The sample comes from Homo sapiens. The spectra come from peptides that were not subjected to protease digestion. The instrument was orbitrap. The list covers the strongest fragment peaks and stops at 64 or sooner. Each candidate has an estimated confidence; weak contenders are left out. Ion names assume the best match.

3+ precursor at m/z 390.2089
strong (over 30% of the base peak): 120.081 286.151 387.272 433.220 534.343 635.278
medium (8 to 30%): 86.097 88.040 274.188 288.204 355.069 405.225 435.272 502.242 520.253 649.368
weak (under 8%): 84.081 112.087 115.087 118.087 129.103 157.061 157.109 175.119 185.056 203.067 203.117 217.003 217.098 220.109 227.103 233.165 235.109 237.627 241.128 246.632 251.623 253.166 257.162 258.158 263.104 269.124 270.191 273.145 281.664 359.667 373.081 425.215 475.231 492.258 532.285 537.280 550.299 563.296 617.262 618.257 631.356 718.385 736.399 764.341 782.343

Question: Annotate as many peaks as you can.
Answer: y1 +V at 118.09; y2 +R at 274.19; y3 +I at 387.27; y4 +F at 534.34; y5 +D at 649.37; y6 +S at 736.40; b2 +RE at 286.15; b3 +F at 433.22; b4 +S at 520.25; b5 +D at 635.28; b6 +F at 782.34; y2-NH3 at 257.16; y5-H2O at 631.36; y6-H2O at 718.39; b2-NH3 at 269.12; b4-H2O at 502.24; b4-H2O(2+) at 251.62; b5-NH3 at 618.26; b6-H2O at 764.34; a2 at 258.16; a3 at 405.23; a4 at 492.26; SD-H2O internal at 185.06; SD internal at 203.07; FS-H2O internal at 217.10; FS internal at 235.11; DF internal at 263.10; IR internal at 270.19; DFIR internal at 532.29; imm. L/I at 86.10; imm. D at 88.04; imm. R-NH3 at 112.09; imm. F at 120.08

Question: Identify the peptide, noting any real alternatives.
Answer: REFSDFIRV [0.99]

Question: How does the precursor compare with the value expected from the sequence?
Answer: The calculated value is m/z 390.2085, and the resulting error is +1.0 ppm.

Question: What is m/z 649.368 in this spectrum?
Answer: At m/z 649.368 the ion is y5, which denotes the last 5 residues (DFIRV), charge 1+.